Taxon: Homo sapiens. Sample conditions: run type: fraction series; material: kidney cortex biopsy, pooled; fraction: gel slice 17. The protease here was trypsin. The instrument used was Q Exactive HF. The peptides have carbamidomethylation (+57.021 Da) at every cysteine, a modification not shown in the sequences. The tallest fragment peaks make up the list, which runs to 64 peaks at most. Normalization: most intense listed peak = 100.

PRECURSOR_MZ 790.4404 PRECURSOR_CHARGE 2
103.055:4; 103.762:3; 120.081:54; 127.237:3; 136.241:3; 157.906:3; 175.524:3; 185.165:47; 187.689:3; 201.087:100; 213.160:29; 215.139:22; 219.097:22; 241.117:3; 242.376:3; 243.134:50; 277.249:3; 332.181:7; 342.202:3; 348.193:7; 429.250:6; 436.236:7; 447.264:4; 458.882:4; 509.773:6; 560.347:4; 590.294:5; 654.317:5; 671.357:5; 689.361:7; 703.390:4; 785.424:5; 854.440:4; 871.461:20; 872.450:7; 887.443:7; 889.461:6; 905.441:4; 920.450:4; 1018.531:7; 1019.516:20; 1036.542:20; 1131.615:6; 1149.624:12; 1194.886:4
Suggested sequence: VLFNNTLSFIVIEA (high, 99%)
Formula: C75H118N16O21; Theoretical neutral mass: 1578.8657 Da; Bonds covered: 6 of 13; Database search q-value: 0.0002; Precursor neutral mass: 1578.866 Da; Order not fixed by the main ion series: V1-L2, F3-T6, L7-F9, E13-A14
Fragment matches:
103.055:4 <unknown>; 103.762:3 <unknown>; 120.081:54 <Imm-F>; 127.237:3 <unknown>; 136.241:3 <unknown>; 157.906:3 <unknown>; 175.524:3 <unknown>; 185.165:47 <a2>; 187.689:3 <unknown>; 201.087:100 <y2-H2O>; 213.160:29 <b2>; 215.139:22 <int(TL)>; 219.097:22 <y2>; 241.117:3 <unknown>; 242.376:3 <unknown>; 243.134:50 <int(IE)>; 277.249:3 <unknown>; 332.181:7 <y3>; 342.202:3 <int(VIE)>; 348.193:7 <int(LSF)>; 429.250:6 <unknown>; 436.236:7 <unknown>; 447.264:4 <unknown>; 458.882:4 <unknown>; 509.773:6 <unknown>; 560.347:4 <unknown>; 590.294:5 <unknown>; 654.317:5 <unknown>; 671.357:5 <b6-H2O>; 689.361:7 <b6>; 703.390:4 <unknown>; 785.424:5 <b7-NH3>; 854.440:4 <unknown>; 871.461:20 <b8-H2O>; 872.450:7 <b8-NH3>; 887.443:7 <unknown>; 889.461:6 <unknown>; 905.441:4 <unknown>; 920.450:4 <unknown>; 1018.531:7 <b9-H2O>; 1019.516:20 <b9-NH3>; 1036.542:20 <b9>; 1131.615:6 <b10-H2O>; 1149.624:12 <b10>; 1194.886:4 <unknown>